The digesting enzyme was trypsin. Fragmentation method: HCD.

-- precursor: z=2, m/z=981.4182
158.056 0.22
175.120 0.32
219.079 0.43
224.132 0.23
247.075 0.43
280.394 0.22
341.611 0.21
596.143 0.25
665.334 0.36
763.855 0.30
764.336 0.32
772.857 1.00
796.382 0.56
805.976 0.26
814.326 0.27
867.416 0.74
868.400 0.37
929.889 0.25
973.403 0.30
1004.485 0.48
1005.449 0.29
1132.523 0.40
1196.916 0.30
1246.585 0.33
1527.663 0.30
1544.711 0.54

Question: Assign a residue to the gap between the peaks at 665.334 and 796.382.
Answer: The separation is 131.048, consistent with methionine (M) at residue mass 131.040.

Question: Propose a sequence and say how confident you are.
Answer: DMGNPSNNQHAMNNVYR - 0.99

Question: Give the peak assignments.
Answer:
772.857  y13++
867.416  y7
796.382  y6
1544.711  y13
1004.485  y8
247.075  b2
219.079  a2
1132.523  y9
665.334  y5
1246.585  y10
175.120  y1
764.336  y13-NH3++
1527.663  y13-NH3
763.855  y13-H2O++

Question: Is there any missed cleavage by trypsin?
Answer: Count: 0.

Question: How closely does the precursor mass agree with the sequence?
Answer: Taking 981.4207 as the calculated m/z, the error equals -2.5 ppm.

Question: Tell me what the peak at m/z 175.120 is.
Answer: Peak at m/z 175.120, assigned y1: the last residue (R), charge 1+.